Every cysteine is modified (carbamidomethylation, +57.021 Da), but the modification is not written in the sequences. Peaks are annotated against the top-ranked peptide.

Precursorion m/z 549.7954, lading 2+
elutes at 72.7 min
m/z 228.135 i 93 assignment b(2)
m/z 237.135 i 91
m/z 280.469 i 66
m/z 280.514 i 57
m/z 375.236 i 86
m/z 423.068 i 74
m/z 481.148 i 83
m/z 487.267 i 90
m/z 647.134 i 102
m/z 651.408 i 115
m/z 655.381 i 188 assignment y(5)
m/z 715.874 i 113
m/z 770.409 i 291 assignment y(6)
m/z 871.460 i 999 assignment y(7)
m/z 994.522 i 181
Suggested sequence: NLTDFFTLK 90%
Formula: C52H79N11O15; Bond coverage: 3 of 8; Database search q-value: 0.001; Species: Candida albicans; Measured neutral mass: 1097.576 Da; Stretches of unproven order: N1-L2, F5-K9

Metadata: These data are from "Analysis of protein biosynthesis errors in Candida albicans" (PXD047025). Species of origin: Candida albicans. Sample conditions: strain: T0; genotype: wild type; material: cells; medium: YPD; time: exponential phase (OD 1.0-1.5). Enzymatic digestion was performed using trypsin. The mass spectrometer was Q Exactive.